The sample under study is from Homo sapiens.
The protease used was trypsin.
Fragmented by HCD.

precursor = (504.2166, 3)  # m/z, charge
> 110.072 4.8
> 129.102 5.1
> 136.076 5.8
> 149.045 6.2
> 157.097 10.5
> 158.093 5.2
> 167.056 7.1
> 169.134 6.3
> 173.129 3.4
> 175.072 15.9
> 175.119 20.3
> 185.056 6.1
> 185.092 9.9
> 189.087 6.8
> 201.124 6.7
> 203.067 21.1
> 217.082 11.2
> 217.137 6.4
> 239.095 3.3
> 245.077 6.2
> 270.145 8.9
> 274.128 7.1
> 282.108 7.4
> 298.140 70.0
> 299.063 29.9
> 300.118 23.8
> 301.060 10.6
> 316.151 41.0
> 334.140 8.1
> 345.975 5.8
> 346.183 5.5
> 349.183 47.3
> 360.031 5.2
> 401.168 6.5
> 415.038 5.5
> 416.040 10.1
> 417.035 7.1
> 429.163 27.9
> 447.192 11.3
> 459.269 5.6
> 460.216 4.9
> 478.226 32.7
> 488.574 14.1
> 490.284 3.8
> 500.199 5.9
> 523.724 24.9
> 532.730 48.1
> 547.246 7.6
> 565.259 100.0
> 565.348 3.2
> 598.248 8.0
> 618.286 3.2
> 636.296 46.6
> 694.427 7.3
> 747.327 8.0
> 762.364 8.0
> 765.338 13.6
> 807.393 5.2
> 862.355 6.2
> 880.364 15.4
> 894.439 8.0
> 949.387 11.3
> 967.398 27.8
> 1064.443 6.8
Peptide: DSLMPSDEASESSR
Reliability: confident
Modifications: none | Molecular formula: C58H95N17O28S | Cleavages seen: 11 of 13 | Protein's organism: Homo sapiens | Observed mass: 1509.628 Da
What each peak is: y(1) at 175.119, y(3) at 349.183, y(4) at 478.226, y(5) at 565.259, y(6) at 636.296, y(7) at 765.338, y(8) at 880.364, y(9) at 967.398, y(10) at 1064.443, y(10)^2 at 532.730, y(11)^2 at 598.248, b(2) at 203.067, b(3) at 316.151, b(4) at 447.192, y(1)-NH3 at 158.093, y(4)-H2O at 460.216, y(5)-H2O at 547.246, y(5)-H2O^2 at 274.128, y(6)-H2O at 618.286, y(7)-H2O at 747.327, y(8)-H2O at 862.355, y(9)-H2O at 949.387, y(10)-H2O^2 at 523.724, b(2)-H2O at 185.056, b(3)-H2O at 298.140, a(2) at 175.072, int PS-CO at 157.097, int SL-CO at 173.129, int PS at 185.092, int SE-CO at 189.087, int SL at 201.124, int SE at 217.082, int DE at 245.077, int PSD-H2O at 282.108, int PSD at 300.118, int PSDE at 429.163, int PSDEA at 500.199